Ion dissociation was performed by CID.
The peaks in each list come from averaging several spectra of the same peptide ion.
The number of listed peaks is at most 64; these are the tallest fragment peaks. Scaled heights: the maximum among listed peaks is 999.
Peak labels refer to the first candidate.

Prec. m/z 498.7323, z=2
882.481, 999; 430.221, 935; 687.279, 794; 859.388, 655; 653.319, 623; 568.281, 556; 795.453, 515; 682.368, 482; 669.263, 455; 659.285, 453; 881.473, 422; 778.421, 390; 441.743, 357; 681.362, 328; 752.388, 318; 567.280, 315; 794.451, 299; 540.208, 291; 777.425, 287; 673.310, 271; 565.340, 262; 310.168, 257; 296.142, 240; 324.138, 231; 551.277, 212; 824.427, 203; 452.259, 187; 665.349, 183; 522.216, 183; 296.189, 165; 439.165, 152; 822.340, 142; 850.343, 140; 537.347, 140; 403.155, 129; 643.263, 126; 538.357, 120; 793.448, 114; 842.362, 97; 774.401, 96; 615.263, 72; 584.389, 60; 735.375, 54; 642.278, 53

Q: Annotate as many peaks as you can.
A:
y2 +YK 310.168
y5 +DTF 673.310
y6 +W 859.388
b2 +HW 324.138
b3 +D 439.165
b4 +T 540.208
b5 +F 687.279
b6 +Y 850.343
y6-NH3 842.362
b4-H2O 522.216
b5-H2O 669.263
a2 296.142
a5 659.285
a6 822.340
internal-WDT 403.155

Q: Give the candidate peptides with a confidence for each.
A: HWDTFYK
Est. probability: 99%

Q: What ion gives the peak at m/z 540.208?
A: The ion b4 gives the peak at m/z 540.208; it corresponds to the first 4 residues (HWDT), charge 1+.

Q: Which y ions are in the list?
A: y2, y5 and y6.

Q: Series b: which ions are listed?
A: b2, b3, b4, b5 and b6.